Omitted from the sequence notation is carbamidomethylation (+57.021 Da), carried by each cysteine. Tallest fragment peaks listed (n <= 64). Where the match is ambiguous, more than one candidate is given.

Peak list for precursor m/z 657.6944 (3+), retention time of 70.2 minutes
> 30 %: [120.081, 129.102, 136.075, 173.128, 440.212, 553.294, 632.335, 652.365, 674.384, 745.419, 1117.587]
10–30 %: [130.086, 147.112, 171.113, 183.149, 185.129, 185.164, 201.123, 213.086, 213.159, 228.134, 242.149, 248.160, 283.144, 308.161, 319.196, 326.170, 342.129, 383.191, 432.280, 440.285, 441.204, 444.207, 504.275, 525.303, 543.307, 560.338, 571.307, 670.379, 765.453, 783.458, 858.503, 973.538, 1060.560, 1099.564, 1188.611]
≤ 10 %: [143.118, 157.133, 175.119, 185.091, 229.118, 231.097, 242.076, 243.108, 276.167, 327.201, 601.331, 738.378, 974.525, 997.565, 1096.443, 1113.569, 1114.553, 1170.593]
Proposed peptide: ETLGGLVLAGSDLANQLATK
Est. probability: 99%
Alternative assignments: none
Modified residues: none
Elemental formula: C85H147N23O30
Error: -3.6 ppm
Matched intensity: 67%
Order not fixed by the main ion series: E1-T2, L3-L6
Peak assignments:
mz,ion
745.419,y7
674.384,y6
652.365,b7-H2O
129.102,y1-H2O
1117.587,y11
553.294,b6-H2O
440.212,b5-H2O
147.112,y1
201.123,int(DL-CO)
858.503,y8
670.379,b7
248.160,y2
319.196,y3
973.538,y9
432.280,y4
1188.611,y12
213.086,b2-H2O
185.129,int(LA)
130.086,y1-NH3
326.170,b3-H2O
571.307,b6
765.453,b8-H2O
228.134,int(LGG)
185.164,int(LV-CO)
1099.564,y11-H2O
1060.560,y10
783.458,b8
213.159,int(LV)
171.113,int(LG)
560.338,y5
242.149,int(QL)
383.191,b4-H2O
543.307,y5-NH3
157.133,int(LA-CO)
231.097,b2
243.108,int(NQ)
229.118,int(DL)
1113.569,b12
327.201,int(GGLV)
143.118,int(LG-CO)

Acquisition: Proteolysis was carried out with trypsin. Fragmentation method: HCD.